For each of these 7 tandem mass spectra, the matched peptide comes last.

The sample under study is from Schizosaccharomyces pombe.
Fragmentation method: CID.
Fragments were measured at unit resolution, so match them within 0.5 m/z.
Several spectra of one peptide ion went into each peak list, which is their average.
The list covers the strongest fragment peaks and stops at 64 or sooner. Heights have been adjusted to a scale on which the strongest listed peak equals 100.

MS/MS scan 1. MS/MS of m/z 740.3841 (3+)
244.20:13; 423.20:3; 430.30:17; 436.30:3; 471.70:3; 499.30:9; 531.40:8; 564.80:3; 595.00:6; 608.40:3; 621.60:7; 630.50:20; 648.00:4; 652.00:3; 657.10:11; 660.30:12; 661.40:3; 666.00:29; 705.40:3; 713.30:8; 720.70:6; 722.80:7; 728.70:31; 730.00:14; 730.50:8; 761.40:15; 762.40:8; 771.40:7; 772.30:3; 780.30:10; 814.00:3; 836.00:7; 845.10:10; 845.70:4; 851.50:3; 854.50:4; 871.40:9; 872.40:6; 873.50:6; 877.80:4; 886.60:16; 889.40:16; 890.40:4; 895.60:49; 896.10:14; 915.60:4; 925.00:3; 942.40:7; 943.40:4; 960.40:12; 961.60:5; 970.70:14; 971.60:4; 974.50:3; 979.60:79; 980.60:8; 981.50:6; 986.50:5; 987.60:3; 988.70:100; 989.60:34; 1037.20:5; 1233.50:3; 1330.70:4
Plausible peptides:
#1 KGSIIM(+15.99)NLLSDAAQTETWPK, probability 99%
Peak labels:
244.20:13 [y2]; 423.20:3 [?]; 430.30:17 [y3]; 436.30:3 [?]; 471.70:3 [?]; 499.30:9 [b5]; 531.40:8 [y4]; 564.80:3 [y10-H2O^2]; 595.00:6 [b11^2]; 608.40:3 [?]; 621.60:7 [?]; 630.50:20 [b12^2]; 648.00:4 [?]; 652.00:3 [?]; 657.10:11 [b13-H2O^2]; 660.30:12 [y5]; 661.40:3 [y5 iso1]; 666.00:29 [b13^2]; 705.40:3 [?]; 713.30:8 [?]; 720.70:6 [?]; 722.80:7 [?]; 728.70:31 [?]; 730.00:14 [b14^2]; 730.50:8 [?]; 761.40:15 [y6]; 762.40:8 [y6 iso1]; 771.40:7 [b15-H2O^2]; 772.30:3 [?]; 780.30:10 [b15^2]; 814.00:3 [?]; 836.00:7 [b16-H2O^2]; 845.10:10 [b16^2]; 845.70:4 [?]; 851.50:3 [?]; 854.50:4 [?]; 871.40:9 [y7-H2O]; 872.40:6 [?]; 873.50:6 [b8]; 877.80:4 [?]; 886.60:16 [b17-H2O^2]; 889.40:16 [y7]; 890.40:4 [y7 iso1]; 895.60:49 [b17^2]; 896.10:14 [?]; 915.60:4 [?]; 925.00:3 [?]; 942.40:7 [y8-H2O]; 943.40:4 [?]; 960.40:12 [y8]; 961.60:5 [y8 iso1]; 970.70:14 [?]; 971.60:4 [?]; 974.50:3 [?]; 979.60:79 [b18-H2O^2]; 980.60:8 [?]; 981.50:6 [?]; 986.50:5 [b9]; 987.60:3 [b9 iso1]; 988.70:100 [b18^2]; 989.60:34 [?]; 1037.20:5 [?]; 1233.50:3 [y11]; 1330.70:4 [b13]

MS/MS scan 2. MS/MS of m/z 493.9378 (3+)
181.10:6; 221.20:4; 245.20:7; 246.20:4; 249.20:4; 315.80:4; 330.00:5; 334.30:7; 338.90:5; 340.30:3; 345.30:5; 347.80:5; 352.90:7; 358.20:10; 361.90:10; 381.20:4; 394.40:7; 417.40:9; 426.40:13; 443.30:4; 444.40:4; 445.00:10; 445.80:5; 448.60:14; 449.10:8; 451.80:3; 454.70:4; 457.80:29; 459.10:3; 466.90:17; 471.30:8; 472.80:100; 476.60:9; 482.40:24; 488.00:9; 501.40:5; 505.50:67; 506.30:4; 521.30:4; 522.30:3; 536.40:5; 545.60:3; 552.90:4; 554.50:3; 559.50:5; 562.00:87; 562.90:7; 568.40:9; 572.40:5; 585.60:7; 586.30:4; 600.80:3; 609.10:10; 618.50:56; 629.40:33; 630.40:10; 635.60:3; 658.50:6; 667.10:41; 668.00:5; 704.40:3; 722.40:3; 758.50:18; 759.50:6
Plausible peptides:
#1 M(+15.99)PLIGGHEGAGVVVK, probability 99%
Peak labels:
181.10:6 [?]; 221.20:4 [?]; 245.20:7 [b2]; 246.20:4 [?]; 249.20:4 [?]; 315.80:4 [?]; 330.00:5 [?]; 334.30:7 [?]; 338.90:5 [?]; 340.30:3 [?]; 345.30:5 [y3]; 347.80:5 [?]; 352.90:7 [?]; 358.20:10 [b3]; 361.90:10 [b7^2]; 381.20:4 [?]; 394.40:7 [?]; 417.40:9 [b8-H2O^2]; 426.40:13 [b8^2]; 443.30:4 [?]; 444.40:4 [y4]; 445.00:10 [y14^3]; 445.80:5 [?]; 448.60:14 [y9^2]; 449.10:8 [?]; 451.80:3 [?]; 454.70:4 [b9^2]; 457.80:29 [?]; 459.10:3 [?]; 466.90:17 [?]; 471.30:8 [b4]; 472.80:100 [?]; 476.60:9 [y10^2]; 482.40:24 [?]; 488.00:9 [parent-H2O^3]; 501.40:5 [y5]; 505.50:67 [y11^2]; 506.30:4 [?]; 521.30:4 [?]; 522.30:3 [?]; 536.40:5 [?]; 545.60:3 [?]; 552.90:4 [?]; 554.50:3 [?]; 559.50:5 [?]; 562.00:87 [y12^2]; 562.90:7 [?]; 568.40:9 [b12^2]; 572.40:5 [y6]; 585.60:7 [?]; 586.30:4 [?]; 600.80:3 [?]; 609.10:10 [?]; 618.50:56 [y13^2]; 629.40:33 [y7]; 630.40:10 [y7 iso1]; 635.60:3 [?]; 658.50:6 [?]; 667.10:41 [y14^2]; 668.00:5 [?]; 704.40:3 [b7-H2O]; 722.40:3 [b7]; 758.50:18 [y8]; 759.50:6 [y8 iso1]

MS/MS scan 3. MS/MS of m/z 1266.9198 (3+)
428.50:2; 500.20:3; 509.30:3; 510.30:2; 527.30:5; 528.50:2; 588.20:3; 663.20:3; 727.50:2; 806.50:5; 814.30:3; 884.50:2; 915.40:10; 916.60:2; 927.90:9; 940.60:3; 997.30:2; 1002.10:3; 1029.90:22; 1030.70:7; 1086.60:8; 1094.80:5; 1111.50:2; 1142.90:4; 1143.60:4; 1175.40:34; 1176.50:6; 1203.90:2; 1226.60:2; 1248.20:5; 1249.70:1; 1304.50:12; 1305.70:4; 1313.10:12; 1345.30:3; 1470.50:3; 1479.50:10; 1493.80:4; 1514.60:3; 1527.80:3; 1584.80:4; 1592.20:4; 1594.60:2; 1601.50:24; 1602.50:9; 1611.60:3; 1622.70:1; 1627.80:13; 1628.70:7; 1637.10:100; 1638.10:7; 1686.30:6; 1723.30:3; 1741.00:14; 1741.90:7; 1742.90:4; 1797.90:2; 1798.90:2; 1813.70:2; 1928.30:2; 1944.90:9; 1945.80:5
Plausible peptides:
#1 NSLLVAPM(+15.99)PTASTSQILGFNEC(+57.02)FEPYTSNM(+15.99)YQR, probability 99%
Peak labels:
428.50:2 [?]; 500.20:3 [?]; 509.30:3 [b5-H2O]; 510.30:2 [?]; 527.30:5 [b5]; 528.50:2 [?]; 588.20:3 [y9^2]; 663.20:3 [?]; 727.50:2 [?]; 806.50:5 [y12^2]; 814.30:3 [?]; 884.50:2 [?]; 915.40:10 [y7]; 916.60:2 [y7 iso1]; 927.90:9 [y14^2]; 940.60:3 [?]; 997.30:2 [?]; 1002.10:3 [?]; 1029.90:22 [y16^2 or b20^2]; 1030.70:7 [?]; 1086.60:8 [y17^2]; 1094.80:5 [?]; 1111.50:2 [b11]; 1142.90:4 [y18^2]; 1143.60:4 [?]; 1175.40:34 [y9]; 1176.50:6 [y9 iso1]; 1203.90:2 [?]; 1226.60:2 [?]; 1248.20:5 [b23^2]; 1249.70:1 [?]; 1304.50:12 [y10]; 1305.70:4 [y10 iso1]; 1313.10:12 [b24^2]; 1345.30:3 [?]; 1470.50:3 [?]; 1479.50:10 [y25^2]; 1493.80:4 [?]; 1514.60:3 [b15]; 1527.80:3 [b28-H2O^2]; 1584.80:4 [b29-H2O^2]; 1592.20:4 [y27-H2O^2]; 1594.60:2 [?]; 1601.50:24 [y27^2]; 1602.50:9 [?]; 1611.60:3 [y12]; 1622.70:1 [?]; 1627.80:13 [b16]; 1628.70:7 [b16 iso1]; 1637.10:100 [y28^2]; 1638.10:7 [?]; 1686.30:6 [y29^2]; 1723.30:3 [?]; 1741.00:14 [b17]; 1741.90:7 [b17 iso1]; 1742.90:4 [?]; 1797.90:2 [b18]; 1798.90:2 [b18 iso1]; 1813.70:2 [?]; 1928.30:2 [?]; 1944.90:9 [b19]; 1945.80:5 [b19 iso1]

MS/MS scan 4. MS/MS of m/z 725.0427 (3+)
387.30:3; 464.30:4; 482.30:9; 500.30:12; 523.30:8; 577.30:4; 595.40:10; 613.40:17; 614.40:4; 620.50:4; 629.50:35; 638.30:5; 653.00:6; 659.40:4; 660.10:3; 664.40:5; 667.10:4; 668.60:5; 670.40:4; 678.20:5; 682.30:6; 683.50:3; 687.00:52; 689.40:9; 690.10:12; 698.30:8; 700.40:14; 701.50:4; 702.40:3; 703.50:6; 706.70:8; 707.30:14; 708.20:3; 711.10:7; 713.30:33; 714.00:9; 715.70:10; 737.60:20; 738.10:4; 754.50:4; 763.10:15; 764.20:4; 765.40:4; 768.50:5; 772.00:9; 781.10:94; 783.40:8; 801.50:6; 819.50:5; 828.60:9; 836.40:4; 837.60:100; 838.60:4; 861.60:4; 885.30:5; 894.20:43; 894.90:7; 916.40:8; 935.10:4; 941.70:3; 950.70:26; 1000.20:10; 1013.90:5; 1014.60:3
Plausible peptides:
#1 SSVLLISTDPAHNLSDAFGTK, probability 99%
Peak labels:
387.30:3 [b4]; 464.30:4 [?]; 482.30:9 [b5-H2O]; 500.30:12 [b5]; 523.30:8 [y5]; 577.30:4 [?]; 595.40:10 [b6-H2O]; 613.40:17 [b6]; 614.40:4 [b6 iso1]; 620.50:4 [?]; 629.50:35 [y12^2]; 638.30:5 [y6]; 653.00:6 [?]; 659.40:4 [?]; 660.10:3 [?]; 664.40:5 [?]; 667.10:4 [?]; 668.60:5 [?]; 670.40:4 [?]; 678.20:5 [?]; 682.30:6 [?]; 683.50:3 [?]; 687.00:52 [y13^2]; 689.40:9 [?]; 690.10:12 [?]; 698.30:8 [?]; 700.40:14 [b7]; 701.50:4 [b7 iso1]; 702.40:3 [?]; 703.50:6 [?]; 706.70:8 [?]; 707.30:14 [y7-H2O]; 708.20:3 [y7-H2O iso1]; 711.10:7 [?]; 713.30:33 [?]; 714.00:9 [?]; 715.70:10 [?]; 737.60:20 [y14^2]; 738.10:4 [?]; 754.50:4 [?]; 763.10:15 [?]; 764.20:4 [?]; 765.40:4 [?]; 768.50:5 [b15^2]; 772.00:9 [y15-H2O^2]; 781.10:94 [y15^2]; 783.40:8 [?]; 801.50:6 [b8]; 819.50:5 [?]; 828.60:9 [y16-H2O^2]; 836.40:4 [?]; 837.60:100 [y16^2]; 838.60:4 [?]; 861.60:4 [?]; 885.30:5 [?]; 894.20:43 [y17^2]; 894.90:7 [?]; 916.40:8 [b9]; 935.10:4 [?]; 941.70:3 [?]; 950.70:26 [y18^2]; 1000.20:10 [y19^2]; 1013.90:5 [?]; 1014.60:3 [?]

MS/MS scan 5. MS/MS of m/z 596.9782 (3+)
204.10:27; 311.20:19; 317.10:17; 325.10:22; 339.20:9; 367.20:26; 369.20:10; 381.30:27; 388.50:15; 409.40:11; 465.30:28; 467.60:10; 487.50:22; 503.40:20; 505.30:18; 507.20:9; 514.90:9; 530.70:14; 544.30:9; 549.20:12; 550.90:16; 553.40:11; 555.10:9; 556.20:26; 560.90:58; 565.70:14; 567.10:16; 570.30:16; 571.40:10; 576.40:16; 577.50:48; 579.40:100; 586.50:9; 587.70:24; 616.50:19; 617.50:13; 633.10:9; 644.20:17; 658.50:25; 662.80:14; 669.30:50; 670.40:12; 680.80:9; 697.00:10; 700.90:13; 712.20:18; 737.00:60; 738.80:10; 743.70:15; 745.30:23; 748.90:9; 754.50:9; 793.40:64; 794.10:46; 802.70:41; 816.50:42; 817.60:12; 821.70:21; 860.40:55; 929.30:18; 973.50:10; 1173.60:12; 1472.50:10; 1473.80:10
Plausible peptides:
#1 NAPC(+57.02)IIFIDEIDAIGK, probability 99%
Peak labels:
204.10:27 [y2]; 311.20:19 [?]; 317.10:17 [y3]; 325.10:22 [?]; 339.20:9 [?]; 367.20:26 [?]; 369.20:10 [?]; 381.30:27 [?]; 388.50:15 [?]; 409.40:11 [?]; 465.30:28 [b8^2]; 467.60:10 [?]; 487.50:22 [y9^2]; 503.40:20 [y5]; 505.30:18 [?]; 507.20:9 [?]; 514.90:9 [?]; 530.70:14 [?]; 544.30:9 [?]; 549.20:12 [?]; 550.90:16 [?]; 553.40:11 [?]; 555.10:9 [?]; 556.20:26 [b5]; 560.90:58 [y10^2]; 565.70:14 [?]; 567.10:16 [?]; 570.30:16 [?]; 571.40:10 [?]; 576.40:16 [?]; 577.50:48 [?]; 579.40:100 [?]; 586.50:9 [?]; 587.70:24 [b10^2]; 616.50:19 [y6]; 617.50:13 [?]; 633.10:9 [?]; 644.20:17 [b11^2]; 658.50:25 [?]; 662.80:14 [?]; 669.30:50 [b6]; 670.40:12 [b6 iso1]; 680.80:9 [?]; 697.00:10 [?]; 700.90:13 [?]; 712.20:18 [?]; 737.00:60 [b13^2]; 738.80:10 [?]; 743.70:15 [?]; 745.30:23 [y7]; 748.90:9 [?]; 754.50:9 [?]; 793.40:64 [b14^2]; 794.10:46 [?]; 802.70:41 [y14^2]; 816.50:42 [b7]; 817.60:12 [b7 iso1]; 821.70:21 [?]; 860.40:55 [y8]; 929.30:18 [b8]; 973.50:10 [y9]; 1173.60:12 [b10]; 1472.50:10 [b13]; 1473.80:10 [?]

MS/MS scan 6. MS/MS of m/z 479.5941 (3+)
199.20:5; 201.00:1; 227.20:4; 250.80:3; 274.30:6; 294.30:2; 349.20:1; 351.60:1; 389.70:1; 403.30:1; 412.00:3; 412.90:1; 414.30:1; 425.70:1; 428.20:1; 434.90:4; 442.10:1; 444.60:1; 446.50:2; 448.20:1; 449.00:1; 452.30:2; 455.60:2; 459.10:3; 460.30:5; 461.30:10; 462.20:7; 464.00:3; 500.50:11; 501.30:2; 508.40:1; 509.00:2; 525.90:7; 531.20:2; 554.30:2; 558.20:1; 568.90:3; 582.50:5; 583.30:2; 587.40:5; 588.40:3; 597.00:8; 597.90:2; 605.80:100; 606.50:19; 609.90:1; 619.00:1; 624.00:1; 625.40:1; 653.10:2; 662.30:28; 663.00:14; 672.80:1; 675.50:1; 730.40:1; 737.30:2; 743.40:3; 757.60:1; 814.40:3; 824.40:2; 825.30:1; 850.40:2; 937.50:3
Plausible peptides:
#1 ILC(+57.02)VHGGLSPEVR, probability 99%
Peak labels:
199.20:5 [a2]; 201.00:1 [?]; 227.20:4 [b2]; 250.80:3 [y4^2]; 274.30:6 [y2]; 294.30:2 [?]; 349.20:1 [?]; 351.60:1 [?]; 389.70:1 [?]; 403.30:1 [?]; 412.00:3 [?]; 412.90:1 [?]; 414.30:1 [?]; 425.70:1 [?]; 428.20:1 [?]; 434.90:4 [?]; 442.10:1 [?]; 444.60:1 [?]; 446.50:2 [?]; 448.20:1 [?]; 449.00:1 [?]; 452.30:2 [?]; 455.60:2 [?]; 459.10:3 [?]; 460.30:5 [b9-H2O^2]; 461.30:10 [?]; 462.20:7 [?]; 464.00:3 [?]; 500.50:11 [y4]; 501.30:2 [?]; 508.40:1 [?]; 509.00:2 [b10-H2O^2]; 525.90:7 [y10^2]; 531.20:2 [?]; 554.30:2 [?]; 558.20:1 [?]; 568.90:3 [?]; 582.50:5 [b11^2]; 583.30:2 [?]; 587.40:5 [y5]; 588.40:3 [?]; 597.00:8 [?]; 597.90:2 [?]; 605.80:100 [y11^2]; 606.50:19 [?]; 609.90:1 [?]; 619.00:1 [?]; 624.00:1 [?]; 625.40:1 [?]; 653.10:2 [?]; 662.30:28 [y12^2 or b6-H2O]; 663.00:14 [?]; 672.80:1 [?]; 675.50:1 [?]; 730.40:1 [?]; 737.30:2 [?]; 743.40:3 [?]; 757.60:1 [?]; 814.40:3 [y8]; 824.40:2 [?]; 825.30:1 [?]; 850.40:2 [?]; 937.50:3 [b9]

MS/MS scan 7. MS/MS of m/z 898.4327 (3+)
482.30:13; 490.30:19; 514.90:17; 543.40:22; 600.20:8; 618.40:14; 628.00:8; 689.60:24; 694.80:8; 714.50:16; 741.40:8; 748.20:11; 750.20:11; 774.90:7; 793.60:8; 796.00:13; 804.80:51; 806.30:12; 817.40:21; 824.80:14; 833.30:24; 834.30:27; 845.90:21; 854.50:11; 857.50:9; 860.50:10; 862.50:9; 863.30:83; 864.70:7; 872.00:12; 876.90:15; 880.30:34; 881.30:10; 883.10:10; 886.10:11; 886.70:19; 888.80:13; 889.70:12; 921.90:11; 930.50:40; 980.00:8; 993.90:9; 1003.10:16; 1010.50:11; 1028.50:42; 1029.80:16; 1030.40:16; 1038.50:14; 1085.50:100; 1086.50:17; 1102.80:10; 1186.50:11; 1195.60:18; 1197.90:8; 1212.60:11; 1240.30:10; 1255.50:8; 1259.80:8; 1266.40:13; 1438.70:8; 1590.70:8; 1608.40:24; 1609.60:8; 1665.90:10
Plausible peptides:
#1 NANGNYTVTM(+15.99)IAGDGIGPEIAQSVER, probability 99%
Peak labels:
482.30:13 [?]; 490.30:19 [y4]; 514.90:17 [y9^2]; 543.40:22 [y10^2]; 600.20:8 [?]; 618.40:14 [y5]; 628.00:8 [?]; 689.60:24 [y6]; 694.80:8 [?]; 714.50:16 [y14^2]; 741.40:8 [?]; 748.20:11 [b15^2]; 750.20:11 [y15^2]; 774.90:7 [?]; 793.60:8 [?]; 796.00:13 [b16-H2O^2]; 804.80:51 [b16^2]; 806.30:12 [y16^2 or a8]; 817.40:21 [b8-NH3]; 824.80:14 [?]; 833.30:24 [b17^2]; 834.30:27 [b8]; 845.90:21 [?]; 854.50:11 [?]; 857.50:9 [?]; 860.50:10 [?]; 862.50:9 [?]; 863.30:83 [?]; 864.70:7 [?]; 872.00:12 [?]; 876.90:15 [?]; 880.30:34 [y17^2]; 881.30:10 [?]; 883.10:10 [?]; 886.10:11 [?]; 886.70:19 [?]; 888.80:13 [?]; 889.70:12 [?]; 921.90:11 [?]; 930.50:40 [y18^2]; 980.00:8 [y19^2]; 993.90:9 [?]; 1003.10:16 [b20^2]; 1010.50:11 [y9-H2O]; 1028.50:42 [y9]; 1029.80:16 [?]; 1030.40:16 [y20^2]; 1038.50:14 [b21^2]; 1085.50:100 [y10]; 1086.50:17 [y10 iso1]; 1102.80:10 [b22^2]; 1186.50:11 [?]; 1195.60:18 [b11 or b24^2]; 1197.90:8 [y23^2]; 1212.60:11 [?]; 1240.30:10 [?]; 1255.50:8 [y12]; 1259.80:8 [?]; 1266.40:13 [b12]; 1438.70:8 [b14]; 1590.70:8 [b16-H2O]; 1608.40:24 [?]; 1609.60:8 [?]; 1665.90:10 [b17]